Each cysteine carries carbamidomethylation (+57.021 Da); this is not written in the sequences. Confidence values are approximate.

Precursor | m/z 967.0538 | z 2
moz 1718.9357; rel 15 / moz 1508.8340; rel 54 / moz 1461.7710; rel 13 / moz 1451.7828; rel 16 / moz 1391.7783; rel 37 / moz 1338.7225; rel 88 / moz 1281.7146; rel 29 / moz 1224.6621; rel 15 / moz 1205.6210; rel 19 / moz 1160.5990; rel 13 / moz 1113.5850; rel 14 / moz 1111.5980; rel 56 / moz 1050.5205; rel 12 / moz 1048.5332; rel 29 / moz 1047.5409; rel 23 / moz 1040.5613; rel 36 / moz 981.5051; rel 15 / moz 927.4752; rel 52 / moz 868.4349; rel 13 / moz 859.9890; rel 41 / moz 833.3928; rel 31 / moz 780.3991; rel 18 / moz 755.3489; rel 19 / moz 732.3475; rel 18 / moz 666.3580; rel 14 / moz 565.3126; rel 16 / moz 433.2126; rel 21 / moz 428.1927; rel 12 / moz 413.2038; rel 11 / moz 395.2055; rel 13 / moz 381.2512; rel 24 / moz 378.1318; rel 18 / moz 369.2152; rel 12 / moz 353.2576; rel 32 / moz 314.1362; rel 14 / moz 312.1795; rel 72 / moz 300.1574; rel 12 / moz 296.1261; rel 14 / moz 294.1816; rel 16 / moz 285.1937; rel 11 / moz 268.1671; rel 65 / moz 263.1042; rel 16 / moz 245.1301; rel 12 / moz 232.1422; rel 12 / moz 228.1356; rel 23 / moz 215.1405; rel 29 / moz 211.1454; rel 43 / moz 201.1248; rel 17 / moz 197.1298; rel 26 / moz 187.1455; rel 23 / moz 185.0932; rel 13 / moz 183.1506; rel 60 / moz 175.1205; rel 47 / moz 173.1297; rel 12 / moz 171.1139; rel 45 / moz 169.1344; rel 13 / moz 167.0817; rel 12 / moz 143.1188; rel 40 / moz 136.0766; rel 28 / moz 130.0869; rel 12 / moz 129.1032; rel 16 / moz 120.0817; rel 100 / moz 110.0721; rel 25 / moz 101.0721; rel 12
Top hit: ITPLGLGGLALFNTGLYGR (very strong, 99%)
Modified residues: none
Chemical formula: C90H145N23O24
Theoretical neutral mass: 1932.0833 Da
Mass error: +5.0 ppm
Bonds covered: 13 of 18
Protein match: Altered inheritance of mitochondria protein 19, mitochondrial (CAALFM_CR06820WA, A0A1D8PTC9)
Protein positions: 145-163
Measured neutral mass: 1932.093 Da
Residues the ladder does not order: I1-T2, P3-L4, G5-L6, G8-L9, G15-L16
Fragment assignments:
175.12  y1
232.14  y2
395.21  y3
565.31  y5
666.36  y6
780.40  y7
927.48  y8
1040.56  y9
1111.60  y10
1281.71  y12
1338.72  y13
1508.83  y15
859.99  y17^2
215.14  b2
197.13  b2-H2O
294.18  b3-H2O
187.15  a2
143.12  internal-LG-CO
171.11  internal-LG
183.15  internal-PL-CO
211.15  internal-PL
228.14  internal-GLG
268.17  internal-PLG
369.22  internal-TPLG
381.25  internal-PLGL
120.08  Imm-F
136.08  Imm-Y

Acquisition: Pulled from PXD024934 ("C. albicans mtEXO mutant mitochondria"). Source organism: Candida albicans. Digestion enzyme: trypsin. Peptides were fragmented with HCD and the spectra were recorded on LTQ Orbitrap Elite.